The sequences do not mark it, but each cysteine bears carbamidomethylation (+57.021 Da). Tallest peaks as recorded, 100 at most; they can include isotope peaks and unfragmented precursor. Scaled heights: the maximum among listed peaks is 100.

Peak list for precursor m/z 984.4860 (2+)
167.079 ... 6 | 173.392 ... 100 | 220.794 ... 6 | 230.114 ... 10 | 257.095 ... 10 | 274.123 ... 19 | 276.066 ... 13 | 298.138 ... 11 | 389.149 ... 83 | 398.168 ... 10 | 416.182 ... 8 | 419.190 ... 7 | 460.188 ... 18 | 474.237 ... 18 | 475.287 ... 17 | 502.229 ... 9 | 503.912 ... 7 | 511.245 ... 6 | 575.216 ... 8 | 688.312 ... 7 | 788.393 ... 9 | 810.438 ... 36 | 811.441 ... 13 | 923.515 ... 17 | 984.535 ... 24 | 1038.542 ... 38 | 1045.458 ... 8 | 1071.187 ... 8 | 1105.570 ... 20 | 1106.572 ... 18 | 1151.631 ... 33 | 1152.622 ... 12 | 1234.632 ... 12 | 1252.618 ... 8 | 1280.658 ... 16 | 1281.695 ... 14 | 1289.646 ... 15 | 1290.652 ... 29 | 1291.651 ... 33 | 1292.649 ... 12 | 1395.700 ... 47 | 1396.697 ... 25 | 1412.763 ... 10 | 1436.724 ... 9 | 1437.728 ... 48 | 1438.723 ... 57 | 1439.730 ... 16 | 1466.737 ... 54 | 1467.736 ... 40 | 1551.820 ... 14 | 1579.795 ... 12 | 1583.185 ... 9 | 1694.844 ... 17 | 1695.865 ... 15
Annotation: b2 at 274.123, int CD at 276.066, b3 at 389.149, int CDIA at 460.188, a4 at 474.237, y4 at 475.287, b4 at 502.229, y7 at 810.438, y7 M+1 at 811.441, y8 at 923.515, y9 at 1038.542, b9 at 1045.458, y10 at 1151.631, y11 at 1280.658, y12 at 1395.700, y12 M+1 at 1396.697, y13 at 1466.737, y13 M+1 at 1467.736, y14 at 1579.795, y15 at 1694.844
Match: LCDIADELDISTFTVQK
Estimated confidence: 0.99
Modifications: only the fixed ones
Elemental formula: C85H138N20O31S
Calculated mass: 1966.9558 Da
Precursor mass error: +0.9 ppm
Share of listed intensity explained: 48%
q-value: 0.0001
Protein: Integrase core domain protein (FEAC_30040, A0A0D8FQ37)
Protein positions: 71-87
Neutral mass: 1966.957 Da
Residues the ladder does not order: L1-C2, S11-F13, T14-K17

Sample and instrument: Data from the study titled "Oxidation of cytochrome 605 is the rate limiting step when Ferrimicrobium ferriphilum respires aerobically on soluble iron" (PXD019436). Organism of origin: Ferrimicrobium acidiphilum DSM 19497. Digestion was done with trypsin. The measurements used Orbitrap Fusion as the mass spectrometer and HCD for fragmentation.